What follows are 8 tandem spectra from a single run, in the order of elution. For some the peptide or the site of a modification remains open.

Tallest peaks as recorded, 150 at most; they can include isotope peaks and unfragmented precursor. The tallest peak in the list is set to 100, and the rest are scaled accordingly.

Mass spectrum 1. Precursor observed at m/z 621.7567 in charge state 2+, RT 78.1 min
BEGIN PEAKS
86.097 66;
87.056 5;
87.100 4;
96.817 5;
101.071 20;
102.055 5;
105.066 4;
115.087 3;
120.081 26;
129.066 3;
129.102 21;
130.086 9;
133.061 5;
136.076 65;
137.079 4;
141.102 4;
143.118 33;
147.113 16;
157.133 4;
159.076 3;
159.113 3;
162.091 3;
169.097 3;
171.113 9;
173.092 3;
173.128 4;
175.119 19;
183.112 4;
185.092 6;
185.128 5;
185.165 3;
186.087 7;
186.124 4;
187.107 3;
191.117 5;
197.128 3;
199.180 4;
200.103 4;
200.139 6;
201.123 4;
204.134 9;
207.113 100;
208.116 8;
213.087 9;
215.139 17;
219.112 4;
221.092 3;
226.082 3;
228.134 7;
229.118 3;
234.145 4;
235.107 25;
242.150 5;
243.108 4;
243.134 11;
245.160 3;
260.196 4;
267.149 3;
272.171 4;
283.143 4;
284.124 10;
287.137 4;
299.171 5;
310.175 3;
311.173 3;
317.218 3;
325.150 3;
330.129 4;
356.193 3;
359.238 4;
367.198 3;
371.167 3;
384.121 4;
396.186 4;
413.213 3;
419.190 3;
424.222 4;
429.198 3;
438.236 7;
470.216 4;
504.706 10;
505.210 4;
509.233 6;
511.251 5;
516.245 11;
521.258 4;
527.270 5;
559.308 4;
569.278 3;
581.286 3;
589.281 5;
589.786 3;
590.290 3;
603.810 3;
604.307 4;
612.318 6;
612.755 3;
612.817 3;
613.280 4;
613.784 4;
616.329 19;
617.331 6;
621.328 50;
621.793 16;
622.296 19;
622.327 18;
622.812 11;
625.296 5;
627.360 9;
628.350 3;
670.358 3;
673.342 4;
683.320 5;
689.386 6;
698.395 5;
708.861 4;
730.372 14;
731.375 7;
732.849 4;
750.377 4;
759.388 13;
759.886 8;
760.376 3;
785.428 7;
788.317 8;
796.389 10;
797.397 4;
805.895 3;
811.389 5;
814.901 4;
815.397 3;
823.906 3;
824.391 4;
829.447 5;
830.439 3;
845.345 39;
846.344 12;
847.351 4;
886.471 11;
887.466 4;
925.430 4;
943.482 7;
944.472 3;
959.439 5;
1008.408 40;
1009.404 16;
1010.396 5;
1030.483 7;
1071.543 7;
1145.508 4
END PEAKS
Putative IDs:
- SFYGM[Dioxidation]NSNYK (prob. 90%)
Precursor mass error: -2.8 ppm
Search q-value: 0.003
Interpreted peaks:
m/z 207.113: a2
m/z 136.076: Imm-Y
m/z 1008.408: y8
m/z 845.345: y7
m/z 120.081: Imm-F
m/z 235.107: b2
m/z 129.102: y1-H2O
m/z 147.113: y1
m/z 1009.404: y8 13C
m/z 846.344: y7 13C
m/z 504.706: y8++
m/z 130.086: y1-NH3
m/z 788.317: y6
m/z 208.116: a2 13C
m/z 511.251: y4
m/z 625.296: y5
m/z 87.056: Imm-N
m/z 847.351: y7 13C2
m/z 505.210: y8++ 13C
m/z 137.079: Imm-Y 13C
m/z 384.121: YGM[Dioxidation] internal
m/z 424.222: y3
m/z 310.175: y2
m/z 612.755: parent-H2O++

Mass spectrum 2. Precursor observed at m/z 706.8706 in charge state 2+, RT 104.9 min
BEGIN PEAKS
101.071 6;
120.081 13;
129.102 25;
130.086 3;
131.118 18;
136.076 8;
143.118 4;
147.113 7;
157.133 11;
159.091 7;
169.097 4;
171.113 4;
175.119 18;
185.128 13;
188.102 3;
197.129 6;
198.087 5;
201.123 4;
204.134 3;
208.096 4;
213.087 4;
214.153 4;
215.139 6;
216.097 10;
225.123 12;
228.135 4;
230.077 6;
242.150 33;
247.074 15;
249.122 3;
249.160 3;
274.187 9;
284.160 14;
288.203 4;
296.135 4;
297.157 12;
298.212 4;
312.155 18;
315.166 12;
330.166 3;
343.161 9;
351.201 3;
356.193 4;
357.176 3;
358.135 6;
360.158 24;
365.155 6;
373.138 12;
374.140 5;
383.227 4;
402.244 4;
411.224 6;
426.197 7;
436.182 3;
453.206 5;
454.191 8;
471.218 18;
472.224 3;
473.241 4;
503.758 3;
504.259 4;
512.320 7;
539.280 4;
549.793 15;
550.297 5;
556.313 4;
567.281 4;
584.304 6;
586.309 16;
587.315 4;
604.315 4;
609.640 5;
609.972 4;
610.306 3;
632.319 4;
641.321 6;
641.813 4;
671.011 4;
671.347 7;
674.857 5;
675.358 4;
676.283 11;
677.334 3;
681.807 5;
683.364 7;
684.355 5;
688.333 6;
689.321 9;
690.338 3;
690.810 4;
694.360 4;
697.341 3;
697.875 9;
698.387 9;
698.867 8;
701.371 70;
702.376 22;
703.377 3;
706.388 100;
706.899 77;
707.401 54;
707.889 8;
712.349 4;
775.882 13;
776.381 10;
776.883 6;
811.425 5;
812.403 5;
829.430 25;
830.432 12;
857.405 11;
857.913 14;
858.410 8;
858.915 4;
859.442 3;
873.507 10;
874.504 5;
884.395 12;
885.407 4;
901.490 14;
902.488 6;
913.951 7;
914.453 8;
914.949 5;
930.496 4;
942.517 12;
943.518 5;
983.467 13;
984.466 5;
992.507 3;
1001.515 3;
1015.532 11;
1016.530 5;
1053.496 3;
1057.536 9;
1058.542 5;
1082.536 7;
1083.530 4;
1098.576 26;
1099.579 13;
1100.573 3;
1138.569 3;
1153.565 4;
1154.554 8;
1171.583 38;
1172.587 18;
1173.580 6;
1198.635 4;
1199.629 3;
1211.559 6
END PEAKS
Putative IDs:
- LQNDIQPW[Oxidation]QVR (prob. 70%)
Interpreted peaks:
m/z 701.371: y5
m/z 1171.583: y9
m/z 242.150: b2
m/z 829.430: y6
m/z 702.376: y5 13C
m/z 471.218: b4
m/z 175.119: y1
m/z 1172.587: y9 13C
m/z 586.309: y4-H2O
m/z 942.517: y7
m/z 225.123: b2-NH3
m/z 830.432: y6 13C
m/z 343.161: NDI internal
m/z 274.187: y2
m/z 1057.536: y8
m/z 454.191: b4-NH3
m/z 1154.554: y9-NH3
m/z 159.091: Imm-W
m/z 101.071: Imm-Q
m/z 641.321: y10-H2O++
m/z 358.135: QND internal
m/z 584.304: b5
m/z 812.403: y6-NH3
m/z 1058.542: y8 13C
m/z 943.518: y7 13C
m/z 453.206: b4-H2O
m/z 587.315: y4-H2O 13C
m/z 214.153: a2
m/z 356.193: b3
m/z 402.244: y3
m/z 641.813: y10-NH3++
m/z 1153.565: y9-H2O
m/z 604.315: y4
m/z 567.281: b5-NH3
m/z 703.377: y5 13C2
m/z 472.224: b4 13C
m/z 357.176: DIQ internal

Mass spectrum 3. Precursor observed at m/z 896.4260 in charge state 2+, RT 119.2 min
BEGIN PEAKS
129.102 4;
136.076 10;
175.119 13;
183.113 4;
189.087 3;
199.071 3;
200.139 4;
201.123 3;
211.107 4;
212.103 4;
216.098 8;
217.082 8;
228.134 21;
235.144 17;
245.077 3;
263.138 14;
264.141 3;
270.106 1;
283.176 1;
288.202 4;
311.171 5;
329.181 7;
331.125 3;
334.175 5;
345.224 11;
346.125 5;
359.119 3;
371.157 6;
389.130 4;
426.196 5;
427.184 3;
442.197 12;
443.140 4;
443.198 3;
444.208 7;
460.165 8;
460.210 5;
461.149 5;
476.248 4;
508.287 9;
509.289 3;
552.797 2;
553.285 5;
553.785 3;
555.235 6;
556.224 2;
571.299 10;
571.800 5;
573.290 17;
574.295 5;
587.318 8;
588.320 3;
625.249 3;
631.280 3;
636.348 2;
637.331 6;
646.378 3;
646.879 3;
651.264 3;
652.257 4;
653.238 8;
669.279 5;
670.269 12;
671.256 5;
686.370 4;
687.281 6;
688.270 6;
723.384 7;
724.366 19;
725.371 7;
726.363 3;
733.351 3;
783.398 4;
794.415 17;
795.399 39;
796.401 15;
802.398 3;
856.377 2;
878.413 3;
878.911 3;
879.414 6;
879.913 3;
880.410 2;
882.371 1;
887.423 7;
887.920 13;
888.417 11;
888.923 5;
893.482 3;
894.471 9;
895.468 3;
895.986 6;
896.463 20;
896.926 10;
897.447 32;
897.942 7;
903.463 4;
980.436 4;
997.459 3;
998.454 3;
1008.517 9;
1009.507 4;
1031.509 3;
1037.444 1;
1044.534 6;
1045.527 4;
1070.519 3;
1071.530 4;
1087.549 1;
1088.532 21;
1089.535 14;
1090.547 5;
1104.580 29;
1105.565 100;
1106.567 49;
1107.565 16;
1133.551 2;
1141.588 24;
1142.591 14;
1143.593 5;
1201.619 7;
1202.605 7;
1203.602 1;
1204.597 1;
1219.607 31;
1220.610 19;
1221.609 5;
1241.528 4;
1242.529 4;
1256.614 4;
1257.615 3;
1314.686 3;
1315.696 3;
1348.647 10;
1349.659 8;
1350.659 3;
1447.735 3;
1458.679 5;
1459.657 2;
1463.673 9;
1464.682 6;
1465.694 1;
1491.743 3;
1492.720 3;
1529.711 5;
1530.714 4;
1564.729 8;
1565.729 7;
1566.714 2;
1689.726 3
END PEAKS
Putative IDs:
- LNTDENPNVASQ[Deamidated]YGIR (prob. 99%)
Precursor mass error: -3.4 ppm
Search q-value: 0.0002
Interpreted peaks:
m/z 1105.565: y10
m/z 1106.567: y10 13C
m/z 795.399: y7
m/z 1219.607: y11
m/z 1088.532: y10-NH3
m/z 228.134: b2
m/z 1220.610: y11 13C
m/z 724.366: y6
m/z 1107.565: y10 13C2
m/z 796.401: y7 13C
m/z 1089.535: y10-NH3 13C
m/z 175.119: y1
m/z 887.920: parent-NH3++
m/z 670.269: b6-NH3
m/z 345.224: y3
m/z 888.417: parent-NH3++ 13C
m/z 136.076: Imm-Y
m/z 1348.647: y12
m/z 508.287: y4
m/z 1463.673: y13
m/z 894.471: y8
m/z 1008.517: y9
m/z 216.098: NT internal
m/z 460.165: NTDE internal
m/z 1564.729: y14
m/z 217.082: TD internal
m/z 1349.659: y12 13C
m/z 329.181: b3
m/z 444.208: b4
m/z 1565.729: y14 13C
m/z 725.371: y6 13C
m/z 887.423: parent-H2O++
m/z 1464.682: y13 13C
m/z 637.331: y5
m/z 555.235: b5-H2O
m/z 553.285: y10++
m/z 311.171: b3-H2O
m/z 888.923: parent-NH3++ 13C2
m/z 1221.609: y11 13C2
m/z 669.279: b6-H2O
m/z 1090.547: y10-NH3 13C2
m/z 426.196: b4-H2O
m/z 346.125: TDE internal
m/z 334.175: YGI internal
m/z 212.103: NP internal
m/z 211.107: b2-NH3
m/z 980.436: b9-NH3
m/z 200.139: a2
m/z 288.202: y2
m/z 895.468: y8 13C
m/z 245.077: DE internal
m/z 998.454: b9 13C
m/z 331.125: NTD internal
m/z 509.289: y4 13C
m/z 359.119: DEN internal
m/z 427.184: b4-NH3
m/z 199.071: TD-H2O internal
m/z 189.087: TD-CO internal
m/z 997.459: b9
m/z 1350.659: y12 13C2
m/z 553.785: y10++ 13C
m/z 556.224: b5-NH3
m/z 1465.694: y13 13C2
m/z 1087.549: y10-H2O

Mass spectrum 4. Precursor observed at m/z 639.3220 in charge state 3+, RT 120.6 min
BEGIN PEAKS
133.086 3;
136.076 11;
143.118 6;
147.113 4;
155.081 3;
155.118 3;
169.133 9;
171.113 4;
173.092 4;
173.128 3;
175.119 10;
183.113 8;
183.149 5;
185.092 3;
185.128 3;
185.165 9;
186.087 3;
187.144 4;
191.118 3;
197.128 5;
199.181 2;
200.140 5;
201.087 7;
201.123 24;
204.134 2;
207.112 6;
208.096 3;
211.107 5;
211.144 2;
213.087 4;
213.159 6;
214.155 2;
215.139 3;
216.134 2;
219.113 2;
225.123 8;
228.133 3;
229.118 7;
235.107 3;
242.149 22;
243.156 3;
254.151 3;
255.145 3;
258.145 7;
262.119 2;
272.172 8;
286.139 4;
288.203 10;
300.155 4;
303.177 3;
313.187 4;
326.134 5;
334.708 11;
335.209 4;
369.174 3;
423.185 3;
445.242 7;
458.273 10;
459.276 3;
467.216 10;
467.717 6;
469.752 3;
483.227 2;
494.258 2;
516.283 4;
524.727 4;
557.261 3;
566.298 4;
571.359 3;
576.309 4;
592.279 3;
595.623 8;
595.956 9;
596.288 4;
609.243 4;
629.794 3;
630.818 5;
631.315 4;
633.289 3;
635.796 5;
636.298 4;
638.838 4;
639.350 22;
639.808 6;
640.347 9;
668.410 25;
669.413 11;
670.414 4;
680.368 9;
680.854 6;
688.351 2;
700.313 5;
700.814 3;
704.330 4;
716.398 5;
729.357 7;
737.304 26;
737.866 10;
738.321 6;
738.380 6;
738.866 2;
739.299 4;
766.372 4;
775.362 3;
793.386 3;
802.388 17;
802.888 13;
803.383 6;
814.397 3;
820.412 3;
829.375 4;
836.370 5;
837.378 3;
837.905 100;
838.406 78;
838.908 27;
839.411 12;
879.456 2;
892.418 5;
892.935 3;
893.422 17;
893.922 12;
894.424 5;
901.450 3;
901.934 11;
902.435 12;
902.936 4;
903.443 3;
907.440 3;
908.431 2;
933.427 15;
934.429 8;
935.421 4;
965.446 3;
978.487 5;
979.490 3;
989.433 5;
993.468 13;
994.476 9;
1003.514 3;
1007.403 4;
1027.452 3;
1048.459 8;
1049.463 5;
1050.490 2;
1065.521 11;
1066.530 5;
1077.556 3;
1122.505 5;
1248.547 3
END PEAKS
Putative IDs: unknown

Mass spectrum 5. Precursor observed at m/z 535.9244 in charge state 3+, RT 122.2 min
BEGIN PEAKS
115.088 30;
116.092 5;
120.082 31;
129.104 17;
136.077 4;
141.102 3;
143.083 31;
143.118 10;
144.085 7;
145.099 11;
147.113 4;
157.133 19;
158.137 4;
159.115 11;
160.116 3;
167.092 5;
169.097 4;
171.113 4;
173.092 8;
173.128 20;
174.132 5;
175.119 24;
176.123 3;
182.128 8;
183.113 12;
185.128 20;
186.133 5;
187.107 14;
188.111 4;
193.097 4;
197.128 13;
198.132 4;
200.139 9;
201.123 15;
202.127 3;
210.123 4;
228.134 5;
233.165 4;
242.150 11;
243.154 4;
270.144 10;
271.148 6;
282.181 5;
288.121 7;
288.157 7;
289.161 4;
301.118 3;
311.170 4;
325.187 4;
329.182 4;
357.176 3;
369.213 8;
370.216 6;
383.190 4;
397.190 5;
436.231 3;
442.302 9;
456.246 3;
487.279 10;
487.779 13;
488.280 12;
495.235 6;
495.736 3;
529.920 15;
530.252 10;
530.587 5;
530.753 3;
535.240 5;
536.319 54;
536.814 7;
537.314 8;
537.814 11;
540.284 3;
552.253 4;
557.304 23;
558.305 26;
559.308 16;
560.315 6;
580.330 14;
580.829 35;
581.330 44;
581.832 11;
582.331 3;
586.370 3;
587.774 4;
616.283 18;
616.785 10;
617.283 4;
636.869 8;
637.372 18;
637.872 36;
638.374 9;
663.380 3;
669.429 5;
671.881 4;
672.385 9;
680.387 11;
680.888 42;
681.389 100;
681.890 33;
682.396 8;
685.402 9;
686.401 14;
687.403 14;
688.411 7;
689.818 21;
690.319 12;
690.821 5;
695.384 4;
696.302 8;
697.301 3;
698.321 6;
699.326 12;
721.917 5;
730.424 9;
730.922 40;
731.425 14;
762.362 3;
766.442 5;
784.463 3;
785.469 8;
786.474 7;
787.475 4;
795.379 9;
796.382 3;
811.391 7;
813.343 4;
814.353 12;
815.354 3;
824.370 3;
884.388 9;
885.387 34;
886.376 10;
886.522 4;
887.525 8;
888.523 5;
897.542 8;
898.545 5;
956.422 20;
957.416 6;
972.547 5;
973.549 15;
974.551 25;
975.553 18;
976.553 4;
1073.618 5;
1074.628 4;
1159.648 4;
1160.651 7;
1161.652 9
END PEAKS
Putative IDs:
- QVFGNAH[Carbamidomethyl]VMNFER (prob. 40%)
Interpreted peaks:
m/z 120.082: Imm-F
m/z 175.119: y1
m/z 689.818: y11++
m/z 616.283: y10++
m/z 529.920: parent-H2O+++
m/z 690.319: y11++ 13C
m/z 616.785: y10++ 13C
m/z 530.252: parent-H2O+++ 13C
m/z 795.379: y6
m/z 200.139: a2
m/z 811.391: b7
m/z 495.235: y7++
m/z 228.134: b2
m/z 397.190: b7-H2O++
m/z 690.821: y11++ 13C2
m/z 530.587: parent-H2O+++ 13C2
m/z 587.774: y9++
m/z 617.283: y10++ 13C2
m/z 210.123: b2-H2O
m/z 796.382: y6 13C
m/z 495.736: y7++ 13C
m/z 176.123: y1 13C

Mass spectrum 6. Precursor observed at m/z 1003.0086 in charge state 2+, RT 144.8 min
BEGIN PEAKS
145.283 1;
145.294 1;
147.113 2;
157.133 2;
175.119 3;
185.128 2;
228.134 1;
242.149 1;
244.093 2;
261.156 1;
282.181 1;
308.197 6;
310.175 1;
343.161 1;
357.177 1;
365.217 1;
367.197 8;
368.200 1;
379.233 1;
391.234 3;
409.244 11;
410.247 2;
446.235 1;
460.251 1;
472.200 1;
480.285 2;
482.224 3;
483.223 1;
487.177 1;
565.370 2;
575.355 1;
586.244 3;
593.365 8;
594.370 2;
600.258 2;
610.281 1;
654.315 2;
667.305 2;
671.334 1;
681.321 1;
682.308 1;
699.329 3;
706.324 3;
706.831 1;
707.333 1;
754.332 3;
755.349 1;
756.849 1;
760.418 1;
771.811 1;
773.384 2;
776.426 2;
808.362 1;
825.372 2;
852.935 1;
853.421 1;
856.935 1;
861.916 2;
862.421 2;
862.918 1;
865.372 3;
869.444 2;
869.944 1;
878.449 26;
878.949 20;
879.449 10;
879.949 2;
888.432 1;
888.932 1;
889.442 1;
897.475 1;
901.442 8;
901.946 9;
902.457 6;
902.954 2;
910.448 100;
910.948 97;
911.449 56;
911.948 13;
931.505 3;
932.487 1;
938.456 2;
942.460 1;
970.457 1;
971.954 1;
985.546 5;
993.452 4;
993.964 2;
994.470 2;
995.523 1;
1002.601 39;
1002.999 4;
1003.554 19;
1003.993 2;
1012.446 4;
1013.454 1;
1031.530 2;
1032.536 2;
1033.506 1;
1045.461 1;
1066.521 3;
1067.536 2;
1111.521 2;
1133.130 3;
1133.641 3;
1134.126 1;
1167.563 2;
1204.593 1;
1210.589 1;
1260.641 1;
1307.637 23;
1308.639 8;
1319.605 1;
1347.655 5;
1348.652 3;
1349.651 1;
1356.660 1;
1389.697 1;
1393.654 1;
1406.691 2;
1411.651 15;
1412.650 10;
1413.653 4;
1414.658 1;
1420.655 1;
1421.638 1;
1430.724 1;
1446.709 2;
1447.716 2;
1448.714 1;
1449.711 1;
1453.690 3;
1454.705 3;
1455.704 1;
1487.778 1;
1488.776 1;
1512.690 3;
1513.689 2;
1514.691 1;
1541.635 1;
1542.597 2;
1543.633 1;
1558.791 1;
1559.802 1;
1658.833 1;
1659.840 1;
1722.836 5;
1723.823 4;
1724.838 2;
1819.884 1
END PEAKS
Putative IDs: unidentified

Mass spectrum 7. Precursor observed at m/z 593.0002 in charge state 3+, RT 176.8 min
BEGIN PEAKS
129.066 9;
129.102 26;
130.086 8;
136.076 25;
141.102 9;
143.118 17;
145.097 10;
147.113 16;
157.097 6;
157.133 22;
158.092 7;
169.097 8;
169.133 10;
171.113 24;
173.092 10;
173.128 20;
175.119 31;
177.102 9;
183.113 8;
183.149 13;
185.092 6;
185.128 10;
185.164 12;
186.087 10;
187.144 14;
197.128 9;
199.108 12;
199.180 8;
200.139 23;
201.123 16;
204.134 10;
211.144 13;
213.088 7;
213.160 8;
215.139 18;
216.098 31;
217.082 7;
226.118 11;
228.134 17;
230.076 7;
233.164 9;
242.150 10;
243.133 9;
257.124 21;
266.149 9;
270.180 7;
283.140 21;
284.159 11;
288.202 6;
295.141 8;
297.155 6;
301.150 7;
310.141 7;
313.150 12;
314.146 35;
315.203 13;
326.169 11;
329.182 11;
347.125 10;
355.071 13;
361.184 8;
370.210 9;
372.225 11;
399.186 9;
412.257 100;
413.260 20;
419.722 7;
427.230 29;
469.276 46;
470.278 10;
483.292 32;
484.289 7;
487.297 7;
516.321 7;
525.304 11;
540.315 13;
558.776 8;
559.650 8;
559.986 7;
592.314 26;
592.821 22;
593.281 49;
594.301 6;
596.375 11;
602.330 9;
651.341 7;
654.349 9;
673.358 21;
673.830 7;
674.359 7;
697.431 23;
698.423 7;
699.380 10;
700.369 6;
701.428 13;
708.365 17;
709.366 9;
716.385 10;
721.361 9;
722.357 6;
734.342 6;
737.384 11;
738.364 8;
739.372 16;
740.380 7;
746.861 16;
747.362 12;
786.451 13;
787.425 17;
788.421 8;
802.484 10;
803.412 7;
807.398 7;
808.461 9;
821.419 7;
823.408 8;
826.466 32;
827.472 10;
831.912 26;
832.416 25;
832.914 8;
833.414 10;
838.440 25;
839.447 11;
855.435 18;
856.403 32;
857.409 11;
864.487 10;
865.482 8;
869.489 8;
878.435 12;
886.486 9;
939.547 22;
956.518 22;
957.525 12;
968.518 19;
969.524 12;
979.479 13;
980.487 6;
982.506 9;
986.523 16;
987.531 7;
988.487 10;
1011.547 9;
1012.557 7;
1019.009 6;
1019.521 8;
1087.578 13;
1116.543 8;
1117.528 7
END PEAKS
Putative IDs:
- [Carbamidomethyl]-AGQLPSQVLETLAPPAK (prob. 85%)
Precursor mass error: +0.3 ppm
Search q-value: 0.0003
Interpreted peaks:
m/z 412.257: y4
m/z 314.146: b3
m/z 826.466: y8
m/z 483.292: y5
m/z 427.230: b4
m/z 129.102: y1-H2O
m/z 838.440: b8
m/z 200.139: y2-H2O
m/z 697.431: y7
m/z 939.547: y9
m/z 413.260: y4 13C
m/z 739.372: b7
m/z 201.123: y2-NH3
m/z 147.113: y1
m/z 315.203: y3
m/z 313.150: PSQ internal
m/z 596.375: y6
m/z 839.447: b8 13C
m/z 525.304: PSQVL internal
m/z 186.087: b2
m/z 827.472: y8 13C
m/z 242.150: y5++
m/z 129.066: b1
m/z 266.149: APP internal
m/z 721.361: b7-H2O
m/z 654.349: PSQVLE internal
m/z 808.461: y8-H2O
m/z 130.086: y1-NH3
m/z 295.141: PSQ-H2O internal
m/z 740.380: b7 13C
m/z 158.092: a2
m/z 821.419: b8-NH3
m/z 722.357: b7-H2O 13C

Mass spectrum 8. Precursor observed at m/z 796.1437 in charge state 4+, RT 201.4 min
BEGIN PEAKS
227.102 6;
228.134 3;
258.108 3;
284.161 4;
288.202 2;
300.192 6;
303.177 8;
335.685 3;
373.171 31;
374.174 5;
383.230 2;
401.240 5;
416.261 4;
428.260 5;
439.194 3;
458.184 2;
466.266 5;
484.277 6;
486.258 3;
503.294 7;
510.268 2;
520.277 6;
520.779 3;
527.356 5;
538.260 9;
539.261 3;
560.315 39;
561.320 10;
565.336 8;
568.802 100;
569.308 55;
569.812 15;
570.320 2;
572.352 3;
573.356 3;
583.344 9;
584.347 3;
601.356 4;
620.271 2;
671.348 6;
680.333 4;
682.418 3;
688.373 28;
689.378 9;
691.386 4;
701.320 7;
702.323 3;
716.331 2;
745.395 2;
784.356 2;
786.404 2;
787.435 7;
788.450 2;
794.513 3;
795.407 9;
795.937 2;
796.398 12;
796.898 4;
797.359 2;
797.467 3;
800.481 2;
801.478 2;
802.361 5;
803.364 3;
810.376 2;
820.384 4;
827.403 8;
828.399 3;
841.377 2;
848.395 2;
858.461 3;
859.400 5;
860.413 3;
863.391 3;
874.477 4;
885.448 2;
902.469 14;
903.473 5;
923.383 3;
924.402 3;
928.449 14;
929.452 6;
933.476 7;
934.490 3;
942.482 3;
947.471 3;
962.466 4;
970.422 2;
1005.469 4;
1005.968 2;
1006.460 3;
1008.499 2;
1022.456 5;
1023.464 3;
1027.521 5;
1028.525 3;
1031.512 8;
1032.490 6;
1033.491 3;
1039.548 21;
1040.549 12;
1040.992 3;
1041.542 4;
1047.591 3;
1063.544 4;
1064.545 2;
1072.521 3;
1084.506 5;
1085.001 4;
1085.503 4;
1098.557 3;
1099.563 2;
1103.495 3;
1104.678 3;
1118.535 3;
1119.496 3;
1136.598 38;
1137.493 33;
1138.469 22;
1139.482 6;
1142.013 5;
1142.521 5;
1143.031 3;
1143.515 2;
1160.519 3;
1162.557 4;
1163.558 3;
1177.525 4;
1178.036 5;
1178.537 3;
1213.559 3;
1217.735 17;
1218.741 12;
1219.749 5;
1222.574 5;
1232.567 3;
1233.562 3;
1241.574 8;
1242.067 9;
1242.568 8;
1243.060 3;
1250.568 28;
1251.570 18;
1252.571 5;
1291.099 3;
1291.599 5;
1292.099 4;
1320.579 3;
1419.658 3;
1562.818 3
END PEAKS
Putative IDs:
- SVITTVVGAADSASRFPSASDMES[Formyl]VQGSIQR (prob. 90%)
Precursor mass error: +3.1 ppm
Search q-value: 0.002
Interpreted peaks:
m/z 560.315: y5
m/z 688.373: y6
m/z 902.469: y8
m/z 561.320: y5 13C
m/z 1242.067: y24++ 13C
m/z 583.344: b6-H2O
m/z 689.378: y6 13C
m/z 1241.574: y24++
m/z 1242.568: y24++ 13C2
m/z 303.177: y2
m/z 1031.512: y9
m/z 503.294: y4
m/z 787.435: y7
m/z 300.192: b3
m/z 484.277: b5-H2O
m/z 671.348: y6-NH3
m/z 1084.506: y20++
m/z 1142.521: y21++ 13C
m/z 903.473: y8 13C
m/z 401.240: b4
m/z 1291.599: y25++ 13C
m/z 1142.013: y21++
m/z 1085.503: y20++ 13C2
m/z 1162.557: y10
m/z 416.261: y3
m/z 1292.099: y25++ 13C2
m/z 1005.469: y18++
m/z 601.356: b6
m/z 1085.001: y20++ 13C
m/z 1291.099: y25++
m/z 1232.567: y24-H2O++
m/z 228.134: VGA internal
m/z 682.418: b7-H2O
m/z 573.356: a6
m/z 258.108: AAD internal
m/z 1243.060: y24++ 13C3
m/z 1040.992: y19++
m/z 335.685: y6-H2O++
m/z 1562.818: b16
m/z 1143.031: y21++ 13C2
m/z 584.347: b6-H2O 13C
m/z 1163.558: y10 13C
m/z 1005.968: y18++ 13C
m/z 885.448: y8-NH3
m/z 810.376: y15++
m/z 383.230: b4-H2O

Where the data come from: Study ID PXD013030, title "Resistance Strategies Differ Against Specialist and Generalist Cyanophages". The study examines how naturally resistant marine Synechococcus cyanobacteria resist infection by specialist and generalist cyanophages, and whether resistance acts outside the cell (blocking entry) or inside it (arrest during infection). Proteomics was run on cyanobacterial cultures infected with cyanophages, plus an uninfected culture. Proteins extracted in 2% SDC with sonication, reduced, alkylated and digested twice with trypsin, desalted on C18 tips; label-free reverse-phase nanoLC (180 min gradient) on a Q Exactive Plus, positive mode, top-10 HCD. Sample conditions: organism: Synechococcus; treatment: cyanophage infection. Proteins were proteolysed with trypsin. Fragmentation = HCD.